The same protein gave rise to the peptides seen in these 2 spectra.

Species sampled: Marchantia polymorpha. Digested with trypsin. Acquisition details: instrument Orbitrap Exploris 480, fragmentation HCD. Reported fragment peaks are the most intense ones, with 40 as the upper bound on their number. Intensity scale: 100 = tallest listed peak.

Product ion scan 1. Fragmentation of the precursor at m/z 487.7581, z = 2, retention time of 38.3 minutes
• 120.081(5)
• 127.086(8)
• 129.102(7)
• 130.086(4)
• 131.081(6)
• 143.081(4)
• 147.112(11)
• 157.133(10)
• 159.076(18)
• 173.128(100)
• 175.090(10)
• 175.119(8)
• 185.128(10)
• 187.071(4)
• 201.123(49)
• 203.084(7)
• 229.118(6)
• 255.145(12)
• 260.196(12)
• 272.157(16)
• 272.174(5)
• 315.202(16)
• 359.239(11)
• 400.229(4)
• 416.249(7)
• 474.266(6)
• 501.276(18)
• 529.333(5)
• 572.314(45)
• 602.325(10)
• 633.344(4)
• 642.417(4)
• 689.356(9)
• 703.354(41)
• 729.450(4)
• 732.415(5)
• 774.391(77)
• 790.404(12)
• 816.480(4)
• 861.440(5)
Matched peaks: 175.119 [y_1+]; 272.174 [y_2+]; 400.229 [y_3+]; 501.276 [y_4+]; 572.314 [y_5+]; 774.391 [y_7+]; 201.123 [b_2+]; 272.157 [b_3+]; 255.145 [y_2-NH3+]; 173.128 [a_2+]; 157.133 [int(LA-CO)]; 175.090 [int(AM-CO)]; 185.128 [int(LA)]; 203.084 [int(AM)]
Suggested sequence: SLAMATQPR (high, 99%)
Probably co-isolated: TGSSLITPAK (2+), giving 147.112 [y_1+]; 159.076 [b_2+]; 315.202 [y_3+]; 416.249 [y_4+]; 529.333 [y_5+]; 642.417 [y_6+]; 729.450 [y_7+]; 816.480 [y_8+]

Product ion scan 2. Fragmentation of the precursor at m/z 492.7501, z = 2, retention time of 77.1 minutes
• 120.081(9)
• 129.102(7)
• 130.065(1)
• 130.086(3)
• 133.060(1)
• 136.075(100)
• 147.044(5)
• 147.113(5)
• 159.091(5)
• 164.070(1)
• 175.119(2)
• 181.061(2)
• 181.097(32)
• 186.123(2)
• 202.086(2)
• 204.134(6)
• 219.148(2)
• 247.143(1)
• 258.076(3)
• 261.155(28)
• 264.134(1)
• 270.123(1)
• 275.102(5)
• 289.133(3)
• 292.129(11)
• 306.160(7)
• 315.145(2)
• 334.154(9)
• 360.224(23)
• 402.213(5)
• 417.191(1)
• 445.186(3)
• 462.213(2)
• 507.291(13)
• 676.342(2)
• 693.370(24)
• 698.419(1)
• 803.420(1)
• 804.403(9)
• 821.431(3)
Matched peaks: 147.113 [y_1+]; 204.134 [y_2+]; 261.155 [y_3+]; 360.224 [y_4+]; 507.291 [y_5+]; 693.370 [y_6+]; 821.431 [y_7+]; 292.129 [b_2+]; 129.102 [y_1-H2O+]; 130.086 [y_1-NH3+]; 186.123 [y_2-H2O+]; 676.342 [y_6-NH3+]; 804.403 [y_7-NH3+]; 275.102 [b_2-NH3+]; 264.134 [a_2+]; 219.148 [int(FV-CO)]; 247.143 [int(FV)]; 306.160 [int(WF-CO)]; 315.145 [int(QW)]; 334.154 [int(WF)]; 462.213 [int(QWF)]; 120.081 [imm. F]; 136.075 [imm. Y]; 159.091 [imm. W]
Suggested sequence: YQWFVGGK (high, 99%)

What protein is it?
Ig-like domain-containing protein (MARPO_0023s0068, A0A2R6XCJ3).